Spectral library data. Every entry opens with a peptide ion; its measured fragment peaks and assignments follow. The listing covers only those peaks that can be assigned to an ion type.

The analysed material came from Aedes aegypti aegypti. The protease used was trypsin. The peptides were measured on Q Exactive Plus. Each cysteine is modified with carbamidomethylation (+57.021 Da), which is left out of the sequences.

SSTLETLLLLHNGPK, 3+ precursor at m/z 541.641
187.1439=999 "TL-28 internal"|778.4562=813 "y7"|665.3723=717 "y6"|215.1389=619 "TL internal"|
147.0763=611 "a2"|552.2858=588 "y5"|891.5404=534 "y8"|110.0716=497 "imm(H)"|
415.2298=392 "y4"|102.0554=382 "imm(E)"|258.1082=381 "b3-18"|344.1808=347 "TLE internal"|
175.0715=305 "b2"|326.1708=300 "TLE-18 internal"|129.1021=232 "y1-18"|243.1335=217 "LE internal"|
197.1278=211 "TL-18 internal"|608.8561=195 "y11-18^2"|1004.6257=191 "y9"|199.1804=181 "LL-28 internal"|
1105.6807=175 "y10"|147.1128=174 "y1"|617.8600=158 "y11^2"|227.1753=156 "LL internal"|
244.1656=151 "y2"|301.1867=146 "y3"|446.2766=143 "y8^2"|674.4047=140 "y12^2"
Assignment confidence: 99%

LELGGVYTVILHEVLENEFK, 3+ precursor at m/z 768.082
215.1388=999 "a2"|243.1336=999 "b2"|1144.5614=342 "y9"|1257.6447=234 "y10"|
1370.7327=229 "y11"|974.0133=220 "y17^2"|120.0809=210 "imm(F)"|867.4583=208 "y14^2"|
294.1808=198 "y2"|136.0756=189 "imm(Y)"|1030.5563=186 "y18^2"|228.1339=167 "LGG internal"|
129.1022=156 "y1-18"|1007.4996=148 "y8"|185.1647=133 "VI-28 internal"|779.3930=119 "y6"|
537.2672=117 "y4"|785.9263=102 "y13^2"|147.1128=99 "y1"|102.0554=97 "imm(E)"|
1469.7920=94 "y12"|878.4587=90 "y7"|213.1593=90 "VI internal"|666.3088=86 "y5"|
327.2021=86 "LGGV internal"|1570.8488=84 "y13"|945.5018=77 "y16^2"|572.7828=75 "y9^2"|
110.0715=70 "imm(H)"|171.1124=68 "LG internal"|244.0932=67 "EN internal"|214.1186=66 "GGV internal"
Assignment confidence: 99%

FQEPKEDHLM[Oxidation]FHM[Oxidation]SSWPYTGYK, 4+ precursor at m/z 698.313
120.0809=999 "imm(F)"|728.3600=572 "y6"|110.0715=342 "imm(H)"|136.0756=291 "imm(Y)"|
276.1339=289 "b2"|159.0914=276 "imm(W)"|129.1023=179 "y1-18"|147.1126=139 "y1"|
914.4404=118 "y7"|468.2448=115 "y4"|364.6840=111 "y6^2"|259.1077=105 "b2-17"|
631.3066=94 "y5"|1088.5015=90 "y9"|367.1982=85 "y3"|130.0861=81 "y1-17"|
405.1759=78 "b3"|778.3495=58 "b12^2"|226.1550=53 "PK internal"|582.2537=50 "PYTGY internal"|
310.1755=50 "y2"
Assignment confidence: 98%